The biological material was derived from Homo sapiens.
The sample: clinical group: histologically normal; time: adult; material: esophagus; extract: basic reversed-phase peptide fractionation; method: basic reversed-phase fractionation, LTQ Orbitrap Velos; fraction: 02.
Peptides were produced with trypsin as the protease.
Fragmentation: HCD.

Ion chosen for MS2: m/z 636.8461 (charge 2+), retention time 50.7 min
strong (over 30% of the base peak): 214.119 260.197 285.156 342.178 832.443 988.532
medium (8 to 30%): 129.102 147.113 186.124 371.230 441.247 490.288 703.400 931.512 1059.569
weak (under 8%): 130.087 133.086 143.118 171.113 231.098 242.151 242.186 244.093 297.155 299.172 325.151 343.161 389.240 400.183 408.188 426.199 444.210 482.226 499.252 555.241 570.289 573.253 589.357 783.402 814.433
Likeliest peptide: [+43.0058]-GLAGVENVTELK
Posterior probability: 0.99
Mods: carbamylation on the N-terminus | Calculated monoisotopic mass: 1271.6721 Da | Share of listed intensity explained: 91% | Protein: Glycogen phosphorylase, muscle form (PYGM, P11217) | Protein positions: 18-29 | Protein's organism: Homo sapiens | Measured neutral mass: 1271.678 Da
Ions assigned:
147.113	y1
260.197	y2
389.240	y3
490.288	y4
589.357	y5
703.400	y6
832.443	y7
931.512	y8
988.532	y9
1059.569	y10
214.119	b2
285.156	b3
342.178	b4
441.247	b5
570.289	b6
783.402	b8
129.102	y1-H2O
130.087	y1-NH3
242.186	y2-H2O
371.230	y3-H2O
814.433	y7-H2O
186.124	a2
231.098	int TE
242.151	int LAG
244.093	int EN
325.151	int VEN-H2O
343.161	int VEN
400.183	int GVEN
444.210	int ENVT